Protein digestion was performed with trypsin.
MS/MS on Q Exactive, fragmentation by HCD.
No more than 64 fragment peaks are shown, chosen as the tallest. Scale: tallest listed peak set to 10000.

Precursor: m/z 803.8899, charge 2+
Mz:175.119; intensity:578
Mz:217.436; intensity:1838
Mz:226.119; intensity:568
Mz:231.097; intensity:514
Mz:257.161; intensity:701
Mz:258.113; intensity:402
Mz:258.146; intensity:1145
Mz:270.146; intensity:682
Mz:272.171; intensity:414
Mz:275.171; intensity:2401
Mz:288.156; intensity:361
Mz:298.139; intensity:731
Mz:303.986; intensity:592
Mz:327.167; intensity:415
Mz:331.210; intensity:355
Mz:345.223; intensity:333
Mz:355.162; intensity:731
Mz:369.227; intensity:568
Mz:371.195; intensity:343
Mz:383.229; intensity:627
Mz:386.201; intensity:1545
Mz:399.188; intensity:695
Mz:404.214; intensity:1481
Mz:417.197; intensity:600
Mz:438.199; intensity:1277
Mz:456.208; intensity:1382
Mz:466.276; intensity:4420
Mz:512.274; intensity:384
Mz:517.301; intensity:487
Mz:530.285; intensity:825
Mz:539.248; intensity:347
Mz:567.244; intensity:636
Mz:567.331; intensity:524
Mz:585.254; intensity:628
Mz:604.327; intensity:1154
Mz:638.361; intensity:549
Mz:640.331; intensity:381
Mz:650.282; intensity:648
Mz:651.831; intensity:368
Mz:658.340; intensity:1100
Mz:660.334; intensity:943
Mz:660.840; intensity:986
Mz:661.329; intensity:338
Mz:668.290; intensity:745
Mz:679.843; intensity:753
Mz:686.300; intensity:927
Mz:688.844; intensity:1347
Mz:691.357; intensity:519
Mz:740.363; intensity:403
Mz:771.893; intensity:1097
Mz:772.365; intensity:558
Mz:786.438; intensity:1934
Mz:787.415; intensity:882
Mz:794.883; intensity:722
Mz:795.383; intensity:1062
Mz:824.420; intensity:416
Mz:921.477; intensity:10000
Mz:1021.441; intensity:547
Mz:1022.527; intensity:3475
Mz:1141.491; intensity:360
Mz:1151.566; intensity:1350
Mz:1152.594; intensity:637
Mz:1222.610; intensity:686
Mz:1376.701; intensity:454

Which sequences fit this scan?
1. TEGPAETPGEATPPPR | 99%

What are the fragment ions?
921.477 y9; 466.276 y4; 1022.527 y10; 456.208 b5; 1151.566 y11; 688.844 y14²⁺; 438.199 b5-H2O; 795.383 prec-NH3²⁺; 660.840 y13²⁺+i; 660.334 y13²⁺; 686.300 b7; 679.843 y14-H2O²⁺; 668.290 b7-H2O; 298.139 int PAE; 355.162 int EGPA; 794.883 prec-H2O²⁺; 399.188 int PAET; 1222.610 y12; 270.146 int ATP; 567.244 b6-H2O; 585.254 b6; 175.119 y1; 369.227 y3; 226.119 int GPA; 638.361 y6; 567.331 y5; 231.097 b2; 1376.701 y14; 824.420 y8; 272.171 y2; 651.831 y13-NH3²⁺; 1141.491 b12

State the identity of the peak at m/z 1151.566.
The peak at m/z 1151.566 comes from y11, that is, the last 11 residues (ETPGEATPPPR), charge 1+.

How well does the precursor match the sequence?
The calculated m/z equals 803.8890; accordingly, the error equals +1.1 ppm.

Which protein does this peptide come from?
LRP chaperone MESD (MESD, Q3T0U1), residues 32 to 47.